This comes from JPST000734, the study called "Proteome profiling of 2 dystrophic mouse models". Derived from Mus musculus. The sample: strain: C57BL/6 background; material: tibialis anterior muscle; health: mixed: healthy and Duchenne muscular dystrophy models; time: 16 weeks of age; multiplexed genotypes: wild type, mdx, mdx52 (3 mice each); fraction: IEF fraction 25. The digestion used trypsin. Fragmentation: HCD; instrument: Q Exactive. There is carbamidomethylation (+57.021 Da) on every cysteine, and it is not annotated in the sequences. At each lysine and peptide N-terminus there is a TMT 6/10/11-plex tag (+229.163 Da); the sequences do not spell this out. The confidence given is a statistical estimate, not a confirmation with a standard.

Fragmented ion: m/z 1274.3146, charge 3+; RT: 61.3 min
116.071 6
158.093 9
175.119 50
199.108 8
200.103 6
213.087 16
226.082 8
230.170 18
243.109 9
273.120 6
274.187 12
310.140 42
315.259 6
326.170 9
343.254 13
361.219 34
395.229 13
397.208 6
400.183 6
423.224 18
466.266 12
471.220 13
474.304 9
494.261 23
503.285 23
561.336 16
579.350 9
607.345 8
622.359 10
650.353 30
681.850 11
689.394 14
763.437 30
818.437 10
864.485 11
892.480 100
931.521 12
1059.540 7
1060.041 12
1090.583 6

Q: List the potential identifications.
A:
* LCFLEPTSNAQNVPPDLAICCFILEQSLSVR (prob. 0.99)

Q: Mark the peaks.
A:
158.093 y1-NH3
175.119 y1
199.108 internal PT
200.103 internal AQ
213.087 internal PD
230.170 tag ion
243.109 internal QN
273.120 internal SNA
274.187 y2
310.140 internal PPD
315.259 a1
326.170 internal PDL
343.254 b1
361.219 y3
397.208 internal PDLA
400.183 internal PTSN
423.224 internal PPDL
466.266 y8++
471.220 internal PTSNA
474.304 y4
494.261 internal PPDLA
503.285 b2
561.336 y5
607.345 internal PPDLAI
622.359 a3
650.353 b3
689.394 y6
763.437 b4
818.437 y7
864.485 a5
892.480 b5
931.521 y8
1059.540 y18++
1060.041 y18++ M+1
1090.583 b7

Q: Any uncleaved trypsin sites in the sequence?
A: Zero.

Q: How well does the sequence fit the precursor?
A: Calculation gives m/z 1274.3140, hence an error of +0.5 ppm.

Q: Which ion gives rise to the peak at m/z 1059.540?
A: The peak at m/z 1059.540 is y18++: the last 18 residues (PPDLAICCFILEQSLSVR), charge 2+.